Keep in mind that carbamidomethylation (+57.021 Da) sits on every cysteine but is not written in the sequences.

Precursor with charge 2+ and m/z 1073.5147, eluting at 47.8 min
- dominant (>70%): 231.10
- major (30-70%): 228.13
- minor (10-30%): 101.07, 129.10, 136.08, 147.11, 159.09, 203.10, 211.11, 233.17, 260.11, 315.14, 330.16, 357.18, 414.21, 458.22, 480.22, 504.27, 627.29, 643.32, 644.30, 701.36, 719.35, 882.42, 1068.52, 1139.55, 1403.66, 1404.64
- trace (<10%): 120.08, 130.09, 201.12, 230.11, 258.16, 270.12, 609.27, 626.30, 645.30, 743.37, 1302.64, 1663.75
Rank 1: TEVQWVTYASVYSQDELK
Confidence: 90%
Close rivals: none
Modifications: none | Molecular formula: C97H144N22O33 | Precursor error: -5.5 ppm | Intensity explained: 78% | From protein: EGF-like domain-containing protein (LOC106606371, A0A1S3S0Q1) | Protein positions: 125-142 | Order not fixed by the main ion series: T1-E2, S10-V11, S13-Q14, D15-L17
Assignments: 147.11 [y1]; 504.27 [y4]; 719.35 [y6]; 882.42 [y7]; 1068.52 [y9]; 1139.55 [y10]; 1302.64 [y11]; 1403.66 [y12]; 231.10 [b2]; 330.16 [b3]; 458.22 [b4]; 644.30 [b5]; 743.37 [b6]; 129.10 [y1-H2O]; 130.09 [y1-NH3]; 626.30 [b5-H2O]; 627.29 [b5-NH3]; 203.10 [a2]; 201.12 [internal VT]; 228.13 [internal VQ]; 315.14 [internal QW]; 357.18 [internal EVQ]; 414.21 [internal VQW]; 101.07 [immonium Q]; 136.08 [immonium Y]; 159.09 [immonium W]

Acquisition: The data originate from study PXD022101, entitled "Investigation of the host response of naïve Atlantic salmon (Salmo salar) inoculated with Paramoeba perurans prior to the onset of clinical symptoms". The biological material was derived from Salmo salar. Recorded for this sample: material: blood serum. For digestion, trypsin was used. Note that the data were acquired on Q Exactive with HCD fragmentation.